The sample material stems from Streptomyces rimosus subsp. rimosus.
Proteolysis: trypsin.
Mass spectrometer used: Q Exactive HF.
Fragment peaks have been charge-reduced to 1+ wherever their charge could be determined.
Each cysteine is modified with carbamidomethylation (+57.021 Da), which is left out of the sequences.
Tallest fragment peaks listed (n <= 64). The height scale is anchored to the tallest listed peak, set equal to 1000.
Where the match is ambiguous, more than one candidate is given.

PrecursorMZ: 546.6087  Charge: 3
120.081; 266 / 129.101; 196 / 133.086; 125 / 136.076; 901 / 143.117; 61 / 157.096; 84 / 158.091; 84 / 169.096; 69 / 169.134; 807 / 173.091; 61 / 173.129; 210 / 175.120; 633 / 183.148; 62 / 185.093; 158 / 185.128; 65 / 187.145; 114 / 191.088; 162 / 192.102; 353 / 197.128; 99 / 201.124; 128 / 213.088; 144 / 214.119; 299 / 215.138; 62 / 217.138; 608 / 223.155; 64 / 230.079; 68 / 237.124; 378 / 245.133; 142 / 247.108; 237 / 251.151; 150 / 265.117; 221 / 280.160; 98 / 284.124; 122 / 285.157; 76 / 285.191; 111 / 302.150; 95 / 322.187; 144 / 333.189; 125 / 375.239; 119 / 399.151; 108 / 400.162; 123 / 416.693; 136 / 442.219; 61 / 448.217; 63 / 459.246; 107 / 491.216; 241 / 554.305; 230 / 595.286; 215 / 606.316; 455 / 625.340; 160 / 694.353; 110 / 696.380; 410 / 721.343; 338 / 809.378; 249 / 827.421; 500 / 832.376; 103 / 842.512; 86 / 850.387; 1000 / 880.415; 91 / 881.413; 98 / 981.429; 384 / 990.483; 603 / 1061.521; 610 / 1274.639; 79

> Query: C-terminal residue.
Arginine (R).

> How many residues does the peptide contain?
Residue count: 15.

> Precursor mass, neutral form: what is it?
With 1.00728 as the proton mass, (m/z − 1.00728) × 3 = 1636.804 Da.

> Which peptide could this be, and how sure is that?
#1 YTVGGVAYMAAHLER, near certain

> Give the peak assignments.
y1 (175.12), y4 (554.31), y5 (625.34), y6 (696.38), y7 (827.42), y8 (990.48), y9 (1061.52), y12 (1274.64), b2 (265.12), y1-NH3 (158.09), b2-H2O (247.11), a2 (237.12), VGG internal (214.12), GGVA internal (285.16), AHL internal (322.19), immonium Y (136.08)

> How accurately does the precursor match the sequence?
That is an error of +0.7 ppm, since the calculated m/z is 546.6083.

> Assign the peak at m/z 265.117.
What appears at m/z 265.117 is b2, namely the first 2 residues (YT), charge 1+.

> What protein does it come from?
Endonuclease YhcR (yhcR2, A0ABY3ZAI3), residues 74 to 88.

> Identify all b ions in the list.
b2.